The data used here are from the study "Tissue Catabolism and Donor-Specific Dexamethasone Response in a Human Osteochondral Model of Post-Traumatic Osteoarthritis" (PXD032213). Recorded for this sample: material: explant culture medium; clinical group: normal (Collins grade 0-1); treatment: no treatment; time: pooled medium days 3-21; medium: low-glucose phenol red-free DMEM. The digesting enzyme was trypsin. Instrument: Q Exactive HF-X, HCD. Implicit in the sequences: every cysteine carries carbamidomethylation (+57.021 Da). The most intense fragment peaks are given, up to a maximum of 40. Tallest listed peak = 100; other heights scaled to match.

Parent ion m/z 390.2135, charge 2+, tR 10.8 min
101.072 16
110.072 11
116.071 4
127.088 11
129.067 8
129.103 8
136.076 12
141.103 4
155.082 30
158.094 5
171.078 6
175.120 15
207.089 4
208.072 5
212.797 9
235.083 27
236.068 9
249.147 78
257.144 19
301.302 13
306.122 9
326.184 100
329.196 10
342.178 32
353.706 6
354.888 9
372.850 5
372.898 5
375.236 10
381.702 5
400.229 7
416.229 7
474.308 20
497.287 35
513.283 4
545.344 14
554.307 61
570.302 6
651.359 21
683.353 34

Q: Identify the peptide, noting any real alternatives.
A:
* GAPGPAGPR 99%

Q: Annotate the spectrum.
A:
a2	101.072
int(PG-CO)	127.088
b2	129.067
int(PG)	155.082
y1-NH3	158.094
y1	175.120
y5 2+	249.147
y7 2+	326.184
y3	329.196
precursor-NH3 2+	381.702
y4	400.229
y5	497.287
y6	554.307
y7	651.359

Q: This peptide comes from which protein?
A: Collagen alpha-1(III) chain (COL3A1, P02461), residues 510 to 518.

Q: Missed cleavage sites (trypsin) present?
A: Count: 0.